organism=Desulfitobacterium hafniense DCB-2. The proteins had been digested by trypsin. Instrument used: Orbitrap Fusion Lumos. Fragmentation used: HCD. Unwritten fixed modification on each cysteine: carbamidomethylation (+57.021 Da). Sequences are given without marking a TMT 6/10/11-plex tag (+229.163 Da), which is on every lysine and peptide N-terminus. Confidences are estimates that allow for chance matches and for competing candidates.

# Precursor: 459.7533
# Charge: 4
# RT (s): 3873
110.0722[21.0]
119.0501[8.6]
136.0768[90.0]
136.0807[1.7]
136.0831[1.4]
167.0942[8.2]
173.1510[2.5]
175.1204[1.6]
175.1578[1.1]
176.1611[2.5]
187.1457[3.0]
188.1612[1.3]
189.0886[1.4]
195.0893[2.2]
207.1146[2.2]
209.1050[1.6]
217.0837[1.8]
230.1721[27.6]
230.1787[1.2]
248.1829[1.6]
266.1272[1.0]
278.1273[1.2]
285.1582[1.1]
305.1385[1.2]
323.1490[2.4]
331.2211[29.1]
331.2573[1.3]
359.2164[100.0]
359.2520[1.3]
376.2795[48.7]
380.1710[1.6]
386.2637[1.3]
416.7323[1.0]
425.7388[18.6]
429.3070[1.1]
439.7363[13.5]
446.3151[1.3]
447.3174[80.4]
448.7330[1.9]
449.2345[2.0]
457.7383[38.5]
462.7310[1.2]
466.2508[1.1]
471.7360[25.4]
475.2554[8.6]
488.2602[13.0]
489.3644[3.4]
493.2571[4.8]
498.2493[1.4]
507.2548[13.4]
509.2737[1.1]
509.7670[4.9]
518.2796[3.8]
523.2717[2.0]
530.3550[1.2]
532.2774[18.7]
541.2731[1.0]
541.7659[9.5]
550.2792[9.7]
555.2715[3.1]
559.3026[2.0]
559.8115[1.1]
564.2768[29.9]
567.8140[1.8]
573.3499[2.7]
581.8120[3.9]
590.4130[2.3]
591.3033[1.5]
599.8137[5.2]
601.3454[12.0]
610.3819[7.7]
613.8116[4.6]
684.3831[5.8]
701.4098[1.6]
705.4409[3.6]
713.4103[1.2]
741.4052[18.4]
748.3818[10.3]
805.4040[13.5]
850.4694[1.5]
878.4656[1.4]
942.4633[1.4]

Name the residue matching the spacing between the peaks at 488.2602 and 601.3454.
The match is leucine or isoleucine (L/I): gap 113.0852, residue mass 113.0841.

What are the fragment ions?
y1 +K (376.2795), y2 +A (447.3174), y3 +Y (610.3819), b1 +E (359.2164), b2 +E (488.2602), b3 +L (601.3454), b4 +M[Oxidation] (748.3818), b5 +G (805.4040), b6 +H (942.4633), b6(2+) (471.7360), b7(2+) +A (507.2548), b8(2+) +N (564.2768), b9(2+) +V (613.8116), y1-NH3 (359.2520), y2-H2O (429.3070), b4-CH4SO (684.3831), b5-CH4SO (741.4052), b6-CH4SO (878.4656), b6-H2O(2+) (462.7310), b7-H2O(2+) (498.2493), b8-H2O(2+) (555.2715), a1 (331.2211), a3 (573.3499), internal-GH-CO (167.0942), internal-GH (195.0893), internal-HA (209.1050), internal-GHA (266.1272), internal-ANV (285.1582), internal-HAN (323.1490), internal-GHAN (380.1710), immonium H (110.0722), immonium Y (136.0768), whole tag (230.1721)

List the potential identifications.
EELM[Oxidation]GHANVYAK
Certainty: 99%
Lower-ranked matches: -

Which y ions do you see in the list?
y1, y2 and y3.

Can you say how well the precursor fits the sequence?
The deviation from the calculated m/z of 459.7486 is +10.2 ppm.

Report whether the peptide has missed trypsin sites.
None present.

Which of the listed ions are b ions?
b1, b2, b3, b4, b5, b6, b7, b8 and b9.